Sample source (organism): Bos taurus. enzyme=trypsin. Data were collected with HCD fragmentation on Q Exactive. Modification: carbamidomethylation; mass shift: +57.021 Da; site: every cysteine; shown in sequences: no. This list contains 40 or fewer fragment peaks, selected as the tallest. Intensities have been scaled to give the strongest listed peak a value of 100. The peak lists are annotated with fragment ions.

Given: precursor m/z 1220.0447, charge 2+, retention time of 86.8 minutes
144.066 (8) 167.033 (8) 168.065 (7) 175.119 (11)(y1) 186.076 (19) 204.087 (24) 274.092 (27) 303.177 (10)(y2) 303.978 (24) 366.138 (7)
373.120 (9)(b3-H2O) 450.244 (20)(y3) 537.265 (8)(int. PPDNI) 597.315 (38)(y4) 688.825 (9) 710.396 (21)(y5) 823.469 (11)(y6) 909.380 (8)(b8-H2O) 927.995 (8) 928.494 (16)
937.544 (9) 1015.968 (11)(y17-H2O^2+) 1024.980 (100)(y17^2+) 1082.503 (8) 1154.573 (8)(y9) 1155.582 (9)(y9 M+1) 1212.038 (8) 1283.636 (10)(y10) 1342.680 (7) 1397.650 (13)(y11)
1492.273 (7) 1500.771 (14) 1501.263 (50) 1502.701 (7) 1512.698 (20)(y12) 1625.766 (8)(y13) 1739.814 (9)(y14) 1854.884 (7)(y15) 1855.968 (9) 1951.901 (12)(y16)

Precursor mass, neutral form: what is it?
M = (m/z − 1.00728) × 2 = 2438.075 Da.

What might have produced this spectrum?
{"EM(ox)NPPDNIDNEESDIIFFQR": 0.99}

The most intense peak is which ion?
m/z 1024.980 corresponds to y17^2+, i.e. the last 17 residues (PPDNIDNEESDIIFFQR), charge 2+.